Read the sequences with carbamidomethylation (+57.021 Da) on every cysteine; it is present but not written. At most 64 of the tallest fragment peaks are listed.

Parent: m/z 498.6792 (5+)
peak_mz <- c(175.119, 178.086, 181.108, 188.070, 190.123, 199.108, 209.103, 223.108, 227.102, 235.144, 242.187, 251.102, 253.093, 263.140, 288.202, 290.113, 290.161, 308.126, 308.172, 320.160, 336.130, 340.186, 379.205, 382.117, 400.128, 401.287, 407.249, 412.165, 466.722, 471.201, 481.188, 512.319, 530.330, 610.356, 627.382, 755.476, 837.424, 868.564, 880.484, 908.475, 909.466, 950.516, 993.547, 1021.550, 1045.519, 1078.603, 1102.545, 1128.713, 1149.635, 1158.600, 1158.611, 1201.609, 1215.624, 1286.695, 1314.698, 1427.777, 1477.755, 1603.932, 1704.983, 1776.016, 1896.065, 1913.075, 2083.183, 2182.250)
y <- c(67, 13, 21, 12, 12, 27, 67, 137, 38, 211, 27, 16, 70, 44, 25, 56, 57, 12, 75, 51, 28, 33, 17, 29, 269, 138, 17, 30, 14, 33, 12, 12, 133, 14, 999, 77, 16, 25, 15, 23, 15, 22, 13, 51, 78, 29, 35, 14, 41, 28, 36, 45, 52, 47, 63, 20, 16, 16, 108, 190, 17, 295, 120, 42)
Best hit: GSYVGIHATGFRDFLLKPELLR (prob. 0.99)
Modified residues: none
Error: +0.2 ppm
Backbone bonds with an ion: 14 of 21
Neutral mass: 2488.360 Da
Residues whose order the peaks leave open: G1-Y3, G5-I6, G10-D13, F14-L15
Peak labels: 175.12 = y1+, 181.11 = HA-CO internal, 199.11 = PE-CO internal, 209.10 = HA internal, 223.11 = SY-CO internal, 227.10 = PE internal, 235.14 = YV-CO internal, 242.19 = LK internal, 251.10 = SY internal, 263.14 = YV internal, 288.20 = y2+, 290.11 = b3-H2O+, 308.13 = b3+, 308.17 = GIH internal, 320.16 = YVG internal, 340.19 = PEL internal, 401.29 = y3+, 512.32 = y4-H2O+, 530.33 = y4+, 610.36 = y5-NH3+, 627.38 = y5+, 755.48 = y6+, 868.56 = y7+, 1128.71 = y9+, 1603.93 = y13+, 1704.98 = y14+, 1776.02 = y15+, 1896.07 = y16-NH3+, 1913.08 = y16+, 2083.18 = y18+, 2182.25 = y19+

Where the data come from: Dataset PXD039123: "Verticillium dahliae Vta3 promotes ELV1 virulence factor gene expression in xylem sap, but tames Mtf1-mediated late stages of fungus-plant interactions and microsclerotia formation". Species: Verticillium dahliae JR2. Experimental condition: strain: JR2; material: mycelium; medium: potato dextrose medium; time: 5 days growth; extract: GFP-Trap pull-down eluate. For digestion, trypsin was used. Instrument for these spectra: Q Exactive HF. The peak lists were processed by MaxQuant, which moves fragments of known charge to their 1+ m/z.